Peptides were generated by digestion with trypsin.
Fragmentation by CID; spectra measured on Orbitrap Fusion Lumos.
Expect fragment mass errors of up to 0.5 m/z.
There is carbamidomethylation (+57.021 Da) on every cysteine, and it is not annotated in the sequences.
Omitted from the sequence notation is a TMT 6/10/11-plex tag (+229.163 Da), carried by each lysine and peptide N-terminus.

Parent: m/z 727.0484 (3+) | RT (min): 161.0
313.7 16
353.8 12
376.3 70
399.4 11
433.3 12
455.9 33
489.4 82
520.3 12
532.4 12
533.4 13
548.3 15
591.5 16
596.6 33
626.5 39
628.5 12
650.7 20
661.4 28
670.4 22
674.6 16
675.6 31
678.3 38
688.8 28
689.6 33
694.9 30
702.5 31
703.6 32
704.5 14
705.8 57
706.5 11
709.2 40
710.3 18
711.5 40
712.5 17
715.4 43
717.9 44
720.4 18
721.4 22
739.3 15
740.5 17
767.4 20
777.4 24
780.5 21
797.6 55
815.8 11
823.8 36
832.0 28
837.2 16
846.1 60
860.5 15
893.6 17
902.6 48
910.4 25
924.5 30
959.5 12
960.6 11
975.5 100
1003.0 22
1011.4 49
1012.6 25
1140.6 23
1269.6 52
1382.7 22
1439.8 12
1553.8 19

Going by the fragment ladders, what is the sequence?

Precursor neutral mass is 2178.123 Da (m/z 727.0484, charge state 3+).

y-ion ladder, read starting at the C-terminus, from H2O plus a proton (19.018):
y1 376.3: +357.3 = K(+229.16)
y2 489.4: +113.1 = L/I
y3 626.5: +137.1 = H
y4 740.5: +114.0 = N
y5 797.6: +57.1 = G
Difference between MH+ and the last y ion: 1381.5 = an unassigned stretch

b ions in order from the N-terminus, measured from a proton (1.007):
b ion 591.5: +590.5 = an unassigned stretch
b ion 777.4: +185.9 = possibly W, or A + D, or E + G, or S + V
b ion 924.5: +147.1 = F
b ion 1011.4: +86.9 = S
b ion 1140.6: +129.2 = E
b ion 1269.6: +129.0 = E
b ion 1382.7: +113.1 = L/I
b ion 1439.8: +57.1 = G
b ion 1553.8: +114.0 = N
Last b ion to MH+ minus water: 607.3 = an unassigned stretch

Combined: <590.5><185.9>FSEELGNHLK. These steps give only the mass of each gap. Leu and Ile weigh the same, so both are written L.

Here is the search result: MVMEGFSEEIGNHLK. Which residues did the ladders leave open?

- [+229.1629]-MVM: calculated 590.312, observed 590.5
- EG: calculated 186.064, observed 185.9
Total: 2178.122 Da calculated, 2178.123 Da from the precursor.

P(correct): 99%
Assigned peaks:
313.7	y3++
376.3	y1+
399.4	y5++
455.9	y6++
489.4	y2+
520.3	y7++
591.5	b3+
626.5	y3+
628.5	y9++
711.5	b11-H2O++
720.4	b4+ or b11++
740.5	y4+
777.4	b5+
780.5	y5-NH3+
797.6	y5+
846.1	b13++
860.5	y13++
893.6	y6-NH3+ or b14-H2O++
902.6	b14++
910.4	y14++ or y6+
924.5	b6+
1011.4	b7+
1012.6	b7+ M+1
1140.6	b8+
1269.6	b9+
1382.7	b10+
1439.8	b11+
1553.8	b12+